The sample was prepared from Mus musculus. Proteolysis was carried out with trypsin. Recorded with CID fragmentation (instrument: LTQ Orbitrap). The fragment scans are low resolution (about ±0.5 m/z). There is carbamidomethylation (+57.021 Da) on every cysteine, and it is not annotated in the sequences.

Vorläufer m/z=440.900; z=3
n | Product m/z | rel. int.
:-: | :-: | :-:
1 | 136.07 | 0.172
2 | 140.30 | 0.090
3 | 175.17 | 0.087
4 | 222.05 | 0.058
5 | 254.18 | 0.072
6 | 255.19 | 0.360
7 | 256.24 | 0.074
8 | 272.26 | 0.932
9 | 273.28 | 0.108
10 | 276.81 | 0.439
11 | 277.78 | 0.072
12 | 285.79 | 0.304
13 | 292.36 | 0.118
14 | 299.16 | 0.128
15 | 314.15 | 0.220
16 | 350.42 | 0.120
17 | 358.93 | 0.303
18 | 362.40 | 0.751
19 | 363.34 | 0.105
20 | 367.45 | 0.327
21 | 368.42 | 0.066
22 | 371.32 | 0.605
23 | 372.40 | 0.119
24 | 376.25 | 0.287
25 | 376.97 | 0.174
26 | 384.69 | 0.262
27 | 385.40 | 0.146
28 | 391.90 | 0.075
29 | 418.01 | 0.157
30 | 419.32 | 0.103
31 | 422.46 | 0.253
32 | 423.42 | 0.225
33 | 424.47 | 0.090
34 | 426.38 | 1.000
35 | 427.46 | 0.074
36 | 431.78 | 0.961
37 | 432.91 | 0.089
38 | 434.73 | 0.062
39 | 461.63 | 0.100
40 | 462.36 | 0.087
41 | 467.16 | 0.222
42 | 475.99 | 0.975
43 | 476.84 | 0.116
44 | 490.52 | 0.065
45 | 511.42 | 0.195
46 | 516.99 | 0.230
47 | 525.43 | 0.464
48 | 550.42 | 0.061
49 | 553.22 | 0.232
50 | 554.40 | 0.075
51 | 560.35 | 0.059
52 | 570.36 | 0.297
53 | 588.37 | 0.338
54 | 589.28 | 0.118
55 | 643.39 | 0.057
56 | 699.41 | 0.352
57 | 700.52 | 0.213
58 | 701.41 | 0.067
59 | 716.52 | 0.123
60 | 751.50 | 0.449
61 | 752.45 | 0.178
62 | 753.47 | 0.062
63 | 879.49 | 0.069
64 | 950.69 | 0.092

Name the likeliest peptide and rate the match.
GFHFVYQAVPR
Conf.: confident

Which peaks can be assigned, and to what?
immonium Y (136.07), y1 (175.17), y2-H2O (254.18), y2-NH3 (255.19), y2 (272.26), y5²⁺ (285.79), a3 (314.15), y6²⁺ (367.45), y3 (371.32), y3 iso1 (372.40), b6²⁺ (376.25), b8²⁺ (475.99), y8²⁺ (490.52), b9²⁺ (525.43), y5 (570.36), b5 (588.37), b5 iso1 (589.28), b6 (751.50), b6 iso1 (752.45), b7 (879.49)

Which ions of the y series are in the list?
y1, y2, y3, y5, y6 and y8.

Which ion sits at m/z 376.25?
The peak at m/z 376.25 is the ion b6²⁺, which here means the first 6 residues (GFHFVY), charge 2+.

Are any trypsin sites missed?
It has none.